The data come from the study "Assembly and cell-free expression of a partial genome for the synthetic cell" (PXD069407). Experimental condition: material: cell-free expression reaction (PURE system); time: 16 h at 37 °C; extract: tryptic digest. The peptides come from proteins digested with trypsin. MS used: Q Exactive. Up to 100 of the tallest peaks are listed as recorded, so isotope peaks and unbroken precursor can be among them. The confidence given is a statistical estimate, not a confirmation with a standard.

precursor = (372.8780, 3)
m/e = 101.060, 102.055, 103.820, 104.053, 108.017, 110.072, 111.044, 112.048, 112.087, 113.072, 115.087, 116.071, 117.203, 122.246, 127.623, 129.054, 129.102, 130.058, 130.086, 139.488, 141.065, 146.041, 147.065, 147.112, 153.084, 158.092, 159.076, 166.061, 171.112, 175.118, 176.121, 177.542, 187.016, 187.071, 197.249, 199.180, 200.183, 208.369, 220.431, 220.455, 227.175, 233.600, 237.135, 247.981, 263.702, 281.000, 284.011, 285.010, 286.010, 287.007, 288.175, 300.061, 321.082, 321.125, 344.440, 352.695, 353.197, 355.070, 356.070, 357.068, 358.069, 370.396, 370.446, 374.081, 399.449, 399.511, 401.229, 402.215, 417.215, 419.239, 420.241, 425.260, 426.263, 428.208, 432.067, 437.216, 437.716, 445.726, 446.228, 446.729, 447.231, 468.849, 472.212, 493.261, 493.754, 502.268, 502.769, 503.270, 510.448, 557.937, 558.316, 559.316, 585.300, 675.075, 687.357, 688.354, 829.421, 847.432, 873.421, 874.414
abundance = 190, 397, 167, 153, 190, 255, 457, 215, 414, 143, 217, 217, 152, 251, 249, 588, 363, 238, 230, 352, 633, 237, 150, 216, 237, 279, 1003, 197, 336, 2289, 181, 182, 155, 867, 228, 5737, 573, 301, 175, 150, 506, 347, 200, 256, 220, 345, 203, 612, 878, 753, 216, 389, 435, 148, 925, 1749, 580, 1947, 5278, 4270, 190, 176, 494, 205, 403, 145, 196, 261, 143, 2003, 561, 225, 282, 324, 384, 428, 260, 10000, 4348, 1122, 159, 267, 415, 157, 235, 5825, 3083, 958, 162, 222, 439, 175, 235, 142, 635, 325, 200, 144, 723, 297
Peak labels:
  175.118 y1 +R
  419.239 y3 +PF
  288.175 y4^2 +R
  352.695 y5^2 +E
  417.215 y6^2 +E
  445.726 y7^2 +G
  502.268 y8^2 +L
  227.175 b2 +LL
  158.092 y1-NH3
  153.084 y2-NH3^2
  401.229 y3-H2O
  402.215 y3-NH3
  558.316 y4-NH3
  687.357 y5-NH3
  873.421 y7-NH3
  437.216 y7-NH3^2
  493.261 y8-H2O^2
  493.754 y8-NH3^2
  199.180 a2
  159.076 int(GE-CO)
  171.112 int(LG)
  187.071 int(GE)
  472.212 int(GEER)
  102.055 Imm-E
  112.087 Imm-R-NH3
  176.121 y1 isotope
  200.183 a2 isotope
  353.197 y5^2 isotope
  420.241 y3 isotope
  437.716 y7-NH3^2 isotope
  446.228 y7^2 isotope
  446.729 y7^2 2nd isotope
  447.231 y7^2 3rd isotope
  502.769 y8^2 isotope
  503.270 y8^2 2nd isotope
  559.316 y4-NH3 isotope
  688.354 y5-NH3 isotope
Top hit: LLGEERPFR, 0.99
Modified residues: none | Monoisotopic mass: 1115.6087 Da | Precursor error: +3.1 ppm | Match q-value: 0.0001 | Protein: Septum site-determining protein MinD (minD, P0AEZ5) | Location: 246-254 | Precursor neutral mass: 1115.612 Da